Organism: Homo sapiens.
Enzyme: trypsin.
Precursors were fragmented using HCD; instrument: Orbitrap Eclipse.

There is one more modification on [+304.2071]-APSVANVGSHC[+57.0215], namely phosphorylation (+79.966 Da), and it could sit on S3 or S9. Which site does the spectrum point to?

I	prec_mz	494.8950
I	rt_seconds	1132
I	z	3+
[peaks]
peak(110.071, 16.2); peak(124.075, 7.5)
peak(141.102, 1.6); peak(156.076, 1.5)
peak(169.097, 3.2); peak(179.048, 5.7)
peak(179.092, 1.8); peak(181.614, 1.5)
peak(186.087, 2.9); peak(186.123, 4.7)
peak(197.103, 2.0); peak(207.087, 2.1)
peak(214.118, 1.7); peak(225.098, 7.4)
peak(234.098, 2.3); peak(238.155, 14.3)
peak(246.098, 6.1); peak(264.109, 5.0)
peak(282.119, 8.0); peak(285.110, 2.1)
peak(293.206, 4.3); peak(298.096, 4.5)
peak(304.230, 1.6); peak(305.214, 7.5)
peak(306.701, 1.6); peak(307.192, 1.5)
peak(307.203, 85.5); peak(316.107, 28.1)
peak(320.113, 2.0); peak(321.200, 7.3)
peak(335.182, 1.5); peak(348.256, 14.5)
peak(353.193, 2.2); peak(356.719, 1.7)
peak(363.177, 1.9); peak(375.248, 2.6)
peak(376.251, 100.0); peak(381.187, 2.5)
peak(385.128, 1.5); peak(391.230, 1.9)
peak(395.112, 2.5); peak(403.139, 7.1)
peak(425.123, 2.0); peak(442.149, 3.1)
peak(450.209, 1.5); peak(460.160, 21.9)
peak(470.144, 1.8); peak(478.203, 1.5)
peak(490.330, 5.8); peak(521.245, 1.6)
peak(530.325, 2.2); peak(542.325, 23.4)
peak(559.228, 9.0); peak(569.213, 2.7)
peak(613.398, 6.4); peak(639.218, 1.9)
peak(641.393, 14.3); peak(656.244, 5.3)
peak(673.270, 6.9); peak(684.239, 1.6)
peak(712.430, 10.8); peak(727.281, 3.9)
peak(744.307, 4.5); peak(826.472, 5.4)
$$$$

The peptide is [+304.2071]-APS[+79.9663]VANVGSHC[+57.0215], with the modification on S3. S3, not S9, is consistent with y3 at 403.139, y4 at 460.160 and y5 at 559.228.

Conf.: 99%
Annotated peaks:
179.048,y1
316.107,y2
403.139,y3
460.160,y4
559.228,y5
673.270,y6
744.307,y7
376.251,b1
298.096,y2-H2O
385.128,y3-H2O
442.149,y4-H2O
656.244,y6-NH3
727.281,y7-NH3
542.325,b3-H3PO4
641.393,b4-H3PO4
712.430,b5-H3PO4
826.472,b6-H3PO4
348.256,a1
186.087,internal AN
186.123,internal NV-CO
197.103,internal SH-CO
207.087,internal SH-H2O
214.118,internal NV
225.098,internal SH
264.109,internal GSH-H2O
282.119,internal GSH
381.187,internal VGSH
110.071,H immonium
305.214,whole tag